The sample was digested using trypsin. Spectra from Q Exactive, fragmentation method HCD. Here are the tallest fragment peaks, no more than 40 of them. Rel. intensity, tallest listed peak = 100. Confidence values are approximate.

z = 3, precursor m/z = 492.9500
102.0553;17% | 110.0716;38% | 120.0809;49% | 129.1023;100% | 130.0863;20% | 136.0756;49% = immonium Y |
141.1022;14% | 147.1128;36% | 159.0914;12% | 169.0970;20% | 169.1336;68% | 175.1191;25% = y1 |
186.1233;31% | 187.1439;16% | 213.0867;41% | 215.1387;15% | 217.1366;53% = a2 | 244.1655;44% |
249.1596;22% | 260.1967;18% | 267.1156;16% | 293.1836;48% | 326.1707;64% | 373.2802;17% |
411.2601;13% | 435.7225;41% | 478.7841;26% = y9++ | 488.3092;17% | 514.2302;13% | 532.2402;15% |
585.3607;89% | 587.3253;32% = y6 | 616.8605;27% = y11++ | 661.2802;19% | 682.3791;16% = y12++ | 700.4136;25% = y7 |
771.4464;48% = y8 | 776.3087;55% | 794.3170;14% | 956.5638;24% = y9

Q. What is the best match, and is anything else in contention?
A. IMYIK(+57.02)AIGNAGLR (prob. 90%)

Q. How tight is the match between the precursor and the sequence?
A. Compared with the calculated m/z (492.9500), the error amounts to -0.1 ppm.

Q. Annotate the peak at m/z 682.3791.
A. mz=682.3791; ion=y12++; description=the last 12 residues (MYIKAIGNAGLR), charge 2+

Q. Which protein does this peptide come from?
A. Vitellogenin (NEMVEDRAFT_v1g205229, A7S177), residues 564 to 576.

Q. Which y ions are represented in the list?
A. y1, y6, y7, y8, y9, y11 and y12.